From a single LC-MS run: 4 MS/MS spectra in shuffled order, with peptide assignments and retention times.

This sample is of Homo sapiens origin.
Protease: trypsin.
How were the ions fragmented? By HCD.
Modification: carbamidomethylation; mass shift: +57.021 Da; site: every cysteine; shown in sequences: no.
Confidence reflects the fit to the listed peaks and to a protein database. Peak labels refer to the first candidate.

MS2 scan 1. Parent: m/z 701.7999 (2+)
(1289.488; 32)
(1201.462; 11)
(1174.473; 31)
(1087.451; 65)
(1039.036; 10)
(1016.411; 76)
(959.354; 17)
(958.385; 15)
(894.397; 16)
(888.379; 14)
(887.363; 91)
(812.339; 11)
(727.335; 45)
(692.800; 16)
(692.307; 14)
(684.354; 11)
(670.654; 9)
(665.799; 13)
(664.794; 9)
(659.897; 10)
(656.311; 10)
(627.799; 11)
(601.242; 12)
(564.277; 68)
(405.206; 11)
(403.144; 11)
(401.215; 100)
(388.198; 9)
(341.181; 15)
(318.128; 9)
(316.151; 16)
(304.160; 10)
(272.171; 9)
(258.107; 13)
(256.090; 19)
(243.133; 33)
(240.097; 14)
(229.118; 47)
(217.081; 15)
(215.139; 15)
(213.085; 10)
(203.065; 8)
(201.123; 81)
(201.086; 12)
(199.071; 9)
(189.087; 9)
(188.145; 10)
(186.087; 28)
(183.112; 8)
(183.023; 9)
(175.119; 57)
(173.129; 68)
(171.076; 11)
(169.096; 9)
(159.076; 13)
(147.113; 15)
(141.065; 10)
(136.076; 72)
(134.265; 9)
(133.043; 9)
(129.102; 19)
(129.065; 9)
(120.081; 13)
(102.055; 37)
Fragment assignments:
401.215,y3
887.363,y6
201.123,a2
1016.411,y7
136.076,imm. Y
564.277,y4
1087.451,y8
175.119,y1
229.118,b2
727.335,y5
102.055,imm. E
1289.488,y10
1174.473,y9
692.800,parent-H2O^2
316.151,b3
159.076,int(SA)
201.086,int(AE)
403.144,int(N(deam)SAE)
141.065,int(SA-H2O)
304.160,y2
133.043,imm. C(cam)
203.065,int(N(deam)S)
ID: LN(deam)SAECYYPER - very high, 99%
Retention time: 77.7 min

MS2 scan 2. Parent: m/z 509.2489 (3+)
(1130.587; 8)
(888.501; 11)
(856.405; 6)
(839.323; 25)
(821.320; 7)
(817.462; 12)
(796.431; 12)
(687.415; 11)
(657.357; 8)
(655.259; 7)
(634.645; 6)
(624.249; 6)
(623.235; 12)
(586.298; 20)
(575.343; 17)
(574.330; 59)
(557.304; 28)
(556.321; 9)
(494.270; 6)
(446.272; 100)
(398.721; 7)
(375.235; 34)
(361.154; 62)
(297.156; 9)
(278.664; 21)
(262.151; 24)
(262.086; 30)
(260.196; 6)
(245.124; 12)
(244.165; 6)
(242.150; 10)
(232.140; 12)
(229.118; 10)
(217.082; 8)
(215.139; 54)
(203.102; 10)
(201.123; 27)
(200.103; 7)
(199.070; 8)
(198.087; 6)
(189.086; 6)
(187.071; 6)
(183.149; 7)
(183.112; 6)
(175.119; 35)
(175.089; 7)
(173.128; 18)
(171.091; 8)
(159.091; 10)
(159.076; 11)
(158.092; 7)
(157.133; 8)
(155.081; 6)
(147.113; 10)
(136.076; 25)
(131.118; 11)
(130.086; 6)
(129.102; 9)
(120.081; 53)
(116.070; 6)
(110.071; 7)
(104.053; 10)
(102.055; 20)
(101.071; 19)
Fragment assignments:
446.272,y4
361.154,b3
574.330,y5
120.081,imm. F
175.119,y1
375.235,y3
262.086,b2
557.304,y5-NH3
201.123,int(LS)
839.323,b7
262.151,y2
278.664,y5-H2O^2
101.071,imm. Q
173.128,int(LS-CO)
245.124,y2-NH3
687.415,y6
242.150,int(LQ)
229.118,int(DL)
104.053,imm. M
297.156,b3-CH4SO
556.321,y5-H2O
199.070,int(DT-H2O)
217.082,int(DT)
821.320,b7-H2O
158.092,y1-NH3
200.103,int(QA)
189.086,int(DT-CO)
183.112,int(LS-H2O)
198.087,b2-CH4SO
ID: M(ox)NVFDTDLQALSR - very high, 99%
Retention time: 149.4 min

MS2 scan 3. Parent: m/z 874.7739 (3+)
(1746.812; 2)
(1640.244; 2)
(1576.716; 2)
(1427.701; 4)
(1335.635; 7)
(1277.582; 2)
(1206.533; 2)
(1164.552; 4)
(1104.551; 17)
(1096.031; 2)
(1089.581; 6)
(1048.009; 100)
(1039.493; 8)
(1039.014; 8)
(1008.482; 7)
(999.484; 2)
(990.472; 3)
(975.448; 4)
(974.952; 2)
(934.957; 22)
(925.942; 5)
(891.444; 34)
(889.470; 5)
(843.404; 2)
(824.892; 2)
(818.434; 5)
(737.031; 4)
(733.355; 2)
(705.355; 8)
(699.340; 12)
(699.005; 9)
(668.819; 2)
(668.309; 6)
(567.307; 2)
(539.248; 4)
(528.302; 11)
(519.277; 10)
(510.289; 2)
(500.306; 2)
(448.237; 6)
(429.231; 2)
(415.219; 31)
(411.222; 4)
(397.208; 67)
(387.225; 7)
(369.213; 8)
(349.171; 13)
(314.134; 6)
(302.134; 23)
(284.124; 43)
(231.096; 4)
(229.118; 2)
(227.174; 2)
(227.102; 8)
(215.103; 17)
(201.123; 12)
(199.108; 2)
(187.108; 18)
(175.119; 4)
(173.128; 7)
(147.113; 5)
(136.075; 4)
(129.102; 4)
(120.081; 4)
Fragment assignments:
1048.009,y21^2
397.208,b4-H2O
284.124,b3-H2O
891.444,y18^2
415.219,b4
302.134,b3
934.957,y19^2
187.108,a2
215.103,b2
1104.551,y22^2
349.171,y3
201.123,int(SI)
528.302,b5
519.277,y5
1039.493,y21-NH3^2
705.355,y6
1039.014,y21-H2O^2
227.102,int(PE)
173.128,int(SI-CO)
387.225,a4
448.237,y4
314.134,int(PES)
1089.581,y10
889.470,y8
147.113,y1
818.434,y7
539.248,int(PESPGA)
129.102,y1-H2O
990.472,y20-H2O^2
199.108,int(PE-CO)
227.174,int(II)
500.306,a5
999.484,y20^2
510.289,b5-H2O
1096.031,y22-NH3^2
ID: DVSIIPESPGAEGSGHSIALWAVSDK - very high, 99%
Retention time: 184.5 min

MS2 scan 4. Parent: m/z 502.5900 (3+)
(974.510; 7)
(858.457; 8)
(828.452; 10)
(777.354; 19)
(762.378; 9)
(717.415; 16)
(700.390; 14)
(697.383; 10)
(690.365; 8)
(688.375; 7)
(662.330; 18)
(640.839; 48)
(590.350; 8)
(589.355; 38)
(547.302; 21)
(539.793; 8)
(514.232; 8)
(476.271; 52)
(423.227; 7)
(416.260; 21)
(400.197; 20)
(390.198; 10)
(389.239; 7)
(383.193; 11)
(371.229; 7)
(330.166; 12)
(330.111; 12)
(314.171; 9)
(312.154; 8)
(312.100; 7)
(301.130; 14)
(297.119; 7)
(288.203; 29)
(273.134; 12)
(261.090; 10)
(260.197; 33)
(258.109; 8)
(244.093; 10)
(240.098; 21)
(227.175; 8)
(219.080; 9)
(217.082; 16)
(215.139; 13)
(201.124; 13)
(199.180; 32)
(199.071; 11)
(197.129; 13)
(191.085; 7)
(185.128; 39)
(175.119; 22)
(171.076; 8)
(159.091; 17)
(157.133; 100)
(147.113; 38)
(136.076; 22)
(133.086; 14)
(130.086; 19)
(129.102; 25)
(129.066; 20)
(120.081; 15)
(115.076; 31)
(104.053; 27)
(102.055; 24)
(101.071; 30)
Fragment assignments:
157.133,a2
476.271,y4
185.128,b2
147.113,y1
589.355,y5
260.197,y2
101.071,imm. Q
104.053,imm. M
129.102,y1-H2O
102.055,imm. E
130.086,y1-NH3
717.415,y6
700.390,y6-NH3
330.166,int(IES)
383.193,b4-H2O
828.452,y7-NH3
314.171,b3
514.232,b5-H2O
312.154,int(IES-H2O)
371.229,y3-H2O
389.239,y3
974.510,y8
ID: AIESMEQQLSELK - very high, 99%
Looks chimeric with: NWVVTGADDMQIR/3 at m/z 502.24, with y1 175.119, y2 288.203, b2 301.130, b3 400.197, y3 416.260, y4 547.302, y5 662.330, y6 777.354
Retention time: 131.6 min